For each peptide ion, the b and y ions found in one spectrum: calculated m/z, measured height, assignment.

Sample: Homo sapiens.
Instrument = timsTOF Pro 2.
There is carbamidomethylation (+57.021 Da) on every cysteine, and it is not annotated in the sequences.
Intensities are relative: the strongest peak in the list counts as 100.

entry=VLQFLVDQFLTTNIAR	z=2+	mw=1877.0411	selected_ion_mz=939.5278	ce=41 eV
m/z          intensity    annotation
======================================
246.156      41.8         y2
341.218      100.0        b3
359.240      36.4         y3
473.283      62.5         y4
488.287      66.3         b4
574.331      38.6         y5
601.371      59.8         b5
675.378      69.0         y6
700.439      87.5         b6
788.462      65.8         y7
815.466      44.6         b7
935.531      38.6         y8
943.525      31.0         b8
1063.589     48.4         y9
1090.593     26.6         b9
1178.616     37.5         y10
1203.677     36.4         b10
1277.685     48.9         y11
1390.769     20.7         y12
1537.837     4.9          y13

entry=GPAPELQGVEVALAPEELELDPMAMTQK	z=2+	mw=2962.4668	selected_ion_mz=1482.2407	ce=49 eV
m/z          intensity    annotation
======================================
376.219      71.9         y3
507.260      100.0        y4
806.390      20.8         y7
921.417      39.6         y8
1077.557     42.7         b11
1148.595     60.4         b12
1261.679     41.7         b13
1332.716     40.6         b14

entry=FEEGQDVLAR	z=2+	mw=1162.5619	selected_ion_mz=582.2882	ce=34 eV
m/z          intensity    annotation
======================================
246.156      50.0         y2
277.118      35.7         b2
359.240      50.0         y3
458.309      53.6         y4
573.336      48.6         y5
701.394      21.4         y6
706.268      53.6         b6
758.416      45.7         y7
887.458      100.0        y8
1016.501     15.0         y9

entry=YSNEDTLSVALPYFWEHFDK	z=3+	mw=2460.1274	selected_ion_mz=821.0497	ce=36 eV
m/z          intensity    annotation
======================================
251.103      22.3         b2
262.140      47.7         y2
365.146      27.8         b3
409.208      27.2         y3
494.188      18.7         b4
504.732      19.0         y7^2+
546.267      42.8         y4
586.264      18.3         y8^2+
609.215      19.0         b5
634.790      100.0        y9^2+
675.310      38.5         y5
691.332      17.1         y10^2+
710.263      26.6         b6
726.851      28.4         y11^2+
776.385      22.3         y12^2+
819.901      12.8         y13^2+
823.347      21.7         b7
861.389      42.2         y6
876.443      39.7         y14^2+
910.379      10.4         b8
926.967      16.2         y15^2+
984.481      17.7         y16^2+
1008.457     36.7         y7
1009.447     36.1         b9
1049.002     23.2         y17^2+
1080.484     19.6         b10
1106.023     32.7         y18^2+
1149.539     20.8         y19^2+
1158.018     22.3         b19^2+
1171.521     37.0         y8
1193.568     19.3         b11
1268.573     65.1         y9
1381.658     5.8          y10
1452.695     13.5         y11
1453.685     21.4         b13
1551.763     8.9          y12
1638.795     6.7          y13

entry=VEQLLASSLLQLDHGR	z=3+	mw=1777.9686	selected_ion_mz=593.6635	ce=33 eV
m/z          intensity    annotation
======================================
232.140      100.0        y2
357.177      81.0         b3
369.199      54.3         y3
419.730      80.0         y7^2+
484.226      49.5         y4
519.788      91.4         y9^2+
597.310      49.5         y5
598.823      56.2         y11^2+
655.365      68.6         y12^2+
725.369      58.1         y6
838.453      44.8         y7
951.537      39.0         y8
1038.569     41.9         y9
1196.638     19.0         y11

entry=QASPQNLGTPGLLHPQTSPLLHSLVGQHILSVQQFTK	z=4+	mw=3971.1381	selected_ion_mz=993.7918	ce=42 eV
m/z          intensity    annotation
======================================
287.135      63.6         b3
384.188      100.0        b4
512.246      28.4         b5
600.840      65.9         y10^2+
693.380      27.3         y12^2+
707.875      53.4         b14^2+
739.373      85.2         b7
750.414      51.1         y6
950.531      73.9         y8
1063.615     30.7         y9
1073.113     77.3         y19^2+
1116.629     55.7         y20^2+
1200.674     86.4         y10
1277.685     50.0         b13
1279.708     60.2         y23^2+
1538.359     54.5         y28^2+

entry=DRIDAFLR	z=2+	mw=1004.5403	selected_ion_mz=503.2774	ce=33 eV
m/z          intensity    annotation
======================================
288.203      36.8         y2
385.219      53.4         b3
435.271      45.1         y3
500.246      81.9         b4
506.309      69.9         y4
571.283      65.4         b5
621.336      97.0         y5
718.352      100.0        b6
734.420      69.9         y6
831.436      27.1         b7

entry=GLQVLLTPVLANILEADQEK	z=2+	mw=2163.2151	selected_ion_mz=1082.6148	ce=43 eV
m/z          intensity    annotation
======================================
299.171      39.0         b3
398.240      53.5         b4
511.324      73.8         b5
590.278      26.2         y5
624.408      34.3         b6
719.321      15.7         y6
725.456      100.0        b7
945.489      65.1         y8
1034.661     52.9         b10
1059.532     33.7         y9
1130.569     14.0         y10
1439.774     40.1         y13
1540.822     19.2         y14

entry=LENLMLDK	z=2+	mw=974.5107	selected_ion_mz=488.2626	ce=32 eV
m/z          intensity    annotation
======================================
262.140      100.0        y2
357.177      49.1         b3
375.224      58.6         y3
506.264      93.9         y4
619.348      27.6         y5
714.385      17.2         b6
733.391      37.1         y6
862.434      53.5         y7

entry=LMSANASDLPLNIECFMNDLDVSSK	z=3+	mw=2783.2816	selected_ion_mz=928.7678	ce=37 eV
m/z          intensity    annotation
======================================
245.132      88.0         b2
321.177      84.3         y3
332.164      62.7         b3
403.201      9.7          b4
420.245      50.7         y4
504.737      62.0         y9^2+
517.244      50.0         b5
535.272      39.6         y5
588.281      28.4         b6
648.356      48.5         y6
658.286      55.2         y11^2+
675.313      35.8         b7
722.808      77.6         y12^2+
763.383      44.8         y7
779.350      36.6         y13^2+
790.340      29.1         b8
836.371      47.0         y14^2+
877.426      100.0        y8
903.424      97.0         b9
941.440      44.8         y16^2+
997.982      57.5         y17^2+
1000.477     35.1         b10
1008.467     44.8         y9
1055.495     35.8         y18^2+
1099.011     50.0         y19^2+
1113.561     38.1         b11
1155.535     41.0         y10
1227.604     48.5         b12
1315.566     34.3         y11
1340.688     6.7          b13
1444.608     40.3         y12
1557.692     18.7         y13
1629.761     15.7         b15
1671.735     36.6         y14